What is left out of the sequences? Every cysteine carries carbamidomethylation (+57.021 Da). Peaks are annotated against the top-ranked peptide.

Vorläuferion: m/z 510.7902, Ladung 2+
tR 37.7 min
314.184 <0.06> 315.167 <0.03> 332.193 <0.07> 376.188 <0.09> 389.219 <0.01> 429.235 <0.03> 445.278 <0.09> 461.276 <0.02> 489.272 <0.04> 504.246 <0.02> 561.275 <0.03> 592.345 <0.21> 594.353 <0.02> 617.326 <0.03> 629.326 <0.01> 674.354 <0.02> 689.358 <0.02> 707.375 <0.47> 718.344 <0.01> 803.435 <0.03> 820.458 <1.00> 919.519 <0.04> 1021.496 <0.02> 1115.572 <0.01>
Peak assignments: y3 +QGK at 332.193; y4 +I at 445.278; y5 +F at 592.345; y6 +D at 707.375; y7 +I at 820.458; y8 +V at 919.519; b4 at 429.235; y3-18 at 314.184; y3-17 at 315.167; y6-18 at 689.358; y7-17 at 803.435; internal IDF at 376.188; internal FIQ at 389.219; internal IDFI at 489.272; internal DFIQ at 504.246
Interpretation: TVIDFIQGK
Confidence: 99%
Mods: none; Calculated mass: 1019.5651 Da; Precursor error: +0.7 ppm; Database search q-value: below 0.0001; From protein: Phosphate ABC transporter substrate-binding protein, PhoT family (SAMN05444388_1118, A0A1M7ESP7); Residues: 136-144; Observed mass: 1019.566 Da; Order not fixed by the main ion series: Q7-K9

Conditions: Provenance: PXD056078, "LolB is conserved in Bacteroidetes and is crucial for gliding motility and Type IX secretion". Sample from Flavobacterium johnsoniae. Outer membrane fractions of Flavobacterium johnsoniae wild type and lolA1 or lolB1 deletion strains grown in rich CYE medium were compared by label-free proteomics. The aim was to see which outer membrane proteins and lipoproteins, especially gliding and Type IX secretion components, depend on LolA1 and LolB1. enzyme=trypsin. MS used: timsTOF Pro.